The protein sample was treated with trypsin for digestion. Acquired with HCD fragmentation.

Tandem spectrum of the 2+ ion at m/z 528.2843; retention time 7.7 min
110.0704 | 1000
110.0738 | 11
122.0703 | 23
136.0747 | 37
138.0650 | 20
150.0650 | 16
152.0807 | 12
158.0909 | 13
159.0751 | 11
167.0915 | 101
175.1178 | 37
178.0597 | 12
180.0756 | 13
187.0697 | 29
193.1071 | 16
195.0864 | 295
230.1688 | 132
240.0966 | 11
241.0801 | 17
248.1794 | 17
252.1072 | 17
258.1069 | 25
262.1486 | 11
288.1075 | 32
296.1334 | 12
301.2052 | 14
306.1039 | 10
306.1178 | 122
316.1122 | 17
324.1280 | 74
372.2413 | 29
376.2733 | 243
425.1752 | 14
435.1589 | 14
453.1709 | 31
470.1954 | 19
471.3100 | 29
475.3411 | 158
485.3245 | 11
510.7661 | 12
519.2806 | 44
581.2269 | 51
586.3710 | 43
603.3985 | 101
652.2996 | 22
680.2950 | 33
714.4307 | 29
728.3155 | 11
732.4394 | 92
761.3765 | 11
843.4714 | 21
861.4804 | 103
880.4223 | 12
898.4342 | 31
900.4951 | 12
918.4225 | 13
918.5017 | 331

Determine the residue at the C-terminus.
Lysine, symbol K.

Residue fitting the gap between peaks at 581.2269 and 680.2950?
The gap comes to 99.0681. The residue that fits is valine (V), residue mass 99.0684.

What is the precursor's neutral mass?
Evaluating 2 × (m/z − 1.00728) gives 1054.554 Da.

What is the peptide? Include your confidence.
HGEEQVK[TMT6plex] (firm, 99%)

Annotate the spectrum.
110.0704  immonium H
159.0751  internal-GE-CO
167.0915  a2
187.0697  internal-GE
195.0864  b2
230.1688  whole tag
240.0966  internal-EQ-H2O
258.1069  internal-EQ
296.1334  a3
306.1178  b3-H2O
316.1122  internal-GEE
324.1280  b3
376.2733  y1
425.1752  a4
435.1589  b4-H2O
453.1709  b4
475.3411  y2
519.2806  precursor-H2O++
581.2269  b5
586.3710  y3-NH3
603.3985  y3
652.2996  a6
680.2950  b6
714.4307  y4-H2O
732.4394  y4
843.4714  y5-H2O
861.4804  y5
900.4951  y6-H2O
918.5017  y6